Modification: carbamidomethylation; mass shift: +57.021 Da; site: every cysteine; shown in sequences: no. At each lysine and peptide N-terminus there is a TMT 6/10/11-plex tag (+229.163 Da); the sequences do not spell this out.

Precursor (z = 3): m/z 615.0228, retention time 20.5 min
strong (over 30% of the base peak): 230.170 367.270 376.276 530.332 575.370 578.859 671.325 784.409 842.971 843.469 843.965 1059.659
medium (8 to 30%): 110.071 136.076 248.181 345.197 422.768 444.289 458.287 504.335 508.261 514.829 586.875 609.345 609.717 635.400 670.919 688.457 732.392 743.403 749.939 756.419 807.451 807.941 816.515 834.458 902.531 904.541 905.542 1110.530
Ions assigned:
immonium Y	136.076
intact tag	230.170
b1	345.197
y2^2	367.270
y1	376.276
b2	508.261
y5^2	530.332
y6^2	586.875
precursor-17^3	609.345
b3	671.325
y8^2	749.939
a4	756.419
b4	784.409
y5	1059.659
b7	1110.530
Sequence: DYYIPNDKK
ID confidence: almost certain
Alternative assignments: -
Modifications: only the fixed ones; Theoretical neutral mass: 1842.0496 Da; Error: -1.6 ppm; Matched intensity: 43%; Backbone bonds with an ion: 6 of 8; Protein match: Androglobin (ADGB, Q8N7X0); Protein positions: 1110-1118; Species: Homo sapiens; Precursor neutral mass: 1842.047 Da; Stretches of unproven order: P5-D7

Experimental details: Origin (species): Homo sapiens. Sample details: material: sperm from semen; clinical group: normal. The sample was digested using trypsin. Note that the data were acquired on Orbitrap Fusion with HCD fragmentation.